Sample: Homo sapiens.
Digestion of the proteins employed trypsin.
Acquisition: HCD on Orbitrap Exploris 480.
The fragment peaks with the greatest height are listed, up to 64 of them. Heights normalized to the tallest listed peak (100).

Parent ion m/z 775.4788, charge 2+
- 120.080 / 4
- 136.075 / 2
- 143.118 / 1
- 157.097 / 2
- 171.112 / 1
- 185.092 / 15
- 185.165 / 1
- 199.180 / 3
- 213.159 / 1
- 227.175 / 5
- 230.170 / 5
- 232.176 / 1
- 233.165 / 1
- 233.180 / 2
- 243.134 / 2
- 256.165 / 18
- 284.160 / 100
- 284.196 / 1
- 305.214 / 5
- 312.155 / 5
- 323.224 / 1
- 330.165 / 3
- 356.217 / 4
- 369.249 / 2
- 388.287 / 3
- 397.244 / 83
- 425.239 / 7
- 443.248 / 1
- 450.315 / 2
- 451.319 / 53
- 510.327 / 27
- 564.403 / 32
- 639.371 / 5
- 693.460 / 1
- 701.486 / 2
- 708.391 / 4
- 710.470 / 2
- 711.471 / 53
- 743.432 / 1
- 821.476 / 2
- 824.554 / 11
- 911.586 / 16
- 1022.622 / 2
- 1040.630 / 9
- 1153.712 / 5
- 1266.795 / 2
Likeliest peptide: [Acetyl]-AAVILESIFLK[TMTpro]
Certainty: 0.99
Modified residues: acetylation on the N-terminus and a TMTpro tag on K11 | Precursor mass error: -1.4 ppm | Matched intensity: 94% | Bonds covered: 9 of 10 | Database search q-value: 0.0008 | Protein: Tyrosine-protein kinase BTK (BTK, Q06187) | Location: 2-12 | Taxon: Homo sapiens | Precursor neutral mass: 1548.943 Da | Residues whose order the peaks leave open: A1-A2
Peak assignments: {"b3": 284.160, "b4": 397.244, "y1": 451.319, "y3": 711.471, "y2": 564.403, "b5": 510.327, "a3": 256.165, "y5": 911.586, "b2": 185.092, "y4": 824.554, "y6": 1040.630, "tag ion": 305.214, "y7": 1153.712, "b6": 639.371, "IL internal": 227.175, "LES-H2O internal": 312.155, "b7-H2O": 708.391, "immonium F": 120.080, "ILE internal": 356.217, "LES internal": 330.165, "IL-CO internal": 199.180, "y6-H2O": 1022.622, "a4": 369.249, "LE internal": 243.134, "y8": 1266.795, "a2": 157.097, "b8-H2O": 821.476, "y3-H2O": 693.460, "AVI internal": 284.196, "VI internal": 213.159, "AV-CO internal": 143.118, "AV internal": 171.112, "VI-CO internal": 185.165, "ILES internal": 443.248}